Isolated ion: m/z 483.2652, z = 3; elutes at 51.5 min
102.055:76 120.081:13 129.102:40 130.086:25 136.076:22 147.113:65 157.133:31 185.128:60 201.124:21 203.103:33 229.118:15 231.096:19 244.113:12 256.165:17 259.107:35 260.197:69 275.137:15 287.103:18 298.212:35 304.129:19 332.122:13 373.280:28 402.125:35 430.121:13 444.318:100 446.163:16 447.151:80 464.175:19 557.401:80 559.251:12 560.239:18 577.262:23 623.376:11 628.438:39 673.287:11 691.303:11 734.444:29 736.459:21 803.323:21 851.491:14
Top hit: [Carbamidomethyl]-QYDINEAIALLK
Estimated probability: 0.30
Close rivals: QYD[Carbamidomethyl]INEAIALLK (0.15); another sequence or form (0.55)
The doubt is over which residue is modified.
Labelled peaks (best match): 102.055 imm E | 129.102 y1-H2O+ | 130.086 y1-NH3+ | 136.076 imm Y | 147.113 y1+ | 157.133 int. AI-CO | 185.128 int. AI | 201.124 int. DI-CO | 229.118 int. DI | 256.165 int. AIA | 260.197 y2+ | 298.212 int. IAL | 332.122 b2-NH3+ | 373.280 y3+ | 444.318 y4+ | 446.163 b3-H2O+ | 447.151 b3-NH3+ | 464.175 b3+ | 557.401 y5+ | 559.251 b4-H2O+ | 560.239 b4-NH3+ | 577.262 b4+ | 628.438 y6+ | 673.287 b5-H2O+ | 691.303 b5+ | 803.323 b6-NH3+

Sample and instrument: Recorded for this sample: method: data-dependent acquisition. The protease used was trypsin. The technique used to fragment the peptides was HCD.